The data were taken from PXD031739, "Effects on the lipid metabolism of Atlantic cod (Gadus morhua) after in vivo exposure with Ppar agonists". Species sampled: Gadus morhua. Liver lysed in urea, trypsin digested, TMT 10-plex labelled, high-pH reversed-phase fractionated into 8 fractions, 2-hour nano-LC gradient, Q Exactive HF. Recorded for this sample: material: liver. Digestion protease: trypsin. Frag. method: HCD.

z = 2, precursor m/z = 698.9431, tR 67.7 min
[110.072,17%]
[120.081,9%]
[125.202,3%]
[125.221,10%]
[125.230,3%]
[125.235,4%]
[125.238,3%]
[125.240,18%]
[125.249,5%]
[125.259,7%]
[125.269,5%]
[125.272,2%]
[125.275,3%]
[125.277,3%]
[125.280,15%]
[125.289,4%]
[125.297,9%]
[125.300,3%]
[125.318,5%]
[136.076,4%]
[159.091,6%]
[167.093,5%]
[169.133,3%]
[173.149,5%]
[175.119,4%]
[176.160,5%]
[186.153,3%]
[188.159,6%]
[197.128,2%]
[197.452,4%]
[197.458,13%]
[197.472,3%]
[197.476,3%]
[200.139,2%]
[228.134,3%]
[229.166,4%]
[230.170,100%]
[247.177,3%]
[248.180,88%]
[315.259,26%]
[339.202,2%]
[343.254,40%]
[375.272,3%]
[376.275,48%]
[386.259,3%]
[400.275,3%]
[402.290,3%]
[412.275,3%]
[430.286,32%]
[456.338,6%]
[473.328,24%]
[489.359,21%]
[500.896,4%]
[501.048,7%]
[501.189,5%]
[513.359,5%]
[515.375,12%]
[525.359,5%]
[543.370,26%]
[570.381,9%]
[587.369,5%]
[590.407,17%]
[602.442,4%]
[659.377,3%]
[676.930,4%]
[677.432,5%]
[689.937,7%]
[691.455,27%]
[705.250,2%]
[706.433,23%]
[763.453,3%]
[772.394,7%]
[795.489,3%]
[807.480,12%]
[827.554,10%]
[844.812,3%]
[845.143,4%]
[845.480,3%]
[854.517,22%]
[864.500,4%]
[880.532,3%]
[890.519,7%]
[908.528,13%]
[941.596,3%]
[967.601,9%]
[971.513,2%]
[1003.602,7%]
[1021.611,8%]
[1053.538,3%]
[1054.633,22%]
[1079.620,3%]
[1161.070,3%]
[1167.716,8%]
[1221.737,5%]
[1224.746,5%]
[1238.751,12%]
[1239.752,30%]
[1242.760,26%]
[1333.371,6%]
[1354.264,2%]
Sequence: [TMT6plex]-LSLYTTLK[TMT6plex] (confident, 99%)
Chemical formula: C60[13C]8H115N11[15N]2O17
Share of listed intensity explained: 48%
Backbone bonds with an ion: 7 of 7
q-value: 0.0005
Peak labels: tag ion = 230.170 | y1 = 376.275 | b1 = 343.254 | b2 = 430.286 | y4 = 691.455 | b3 = 543.370 | a1 = 315.259 | b4 = 706.433 | y7 = 1054.633 | y5 = 854.517 | y2 = 489.359 | y3 = 590.407 | b6 = 908.528 | b5 = 807.480 | a3 = 515.375 | y6 = 967.601 | b7 = 1021.611 | b6-H2O = 890.519 | b7-H2O = 1003.602 | p-H2O++ = 689.937 | b3-H2O = 525.359 | Y immonium = 136.076 | a2 = 402.290 | b2-H2O = 412.275 | a6 = 880.532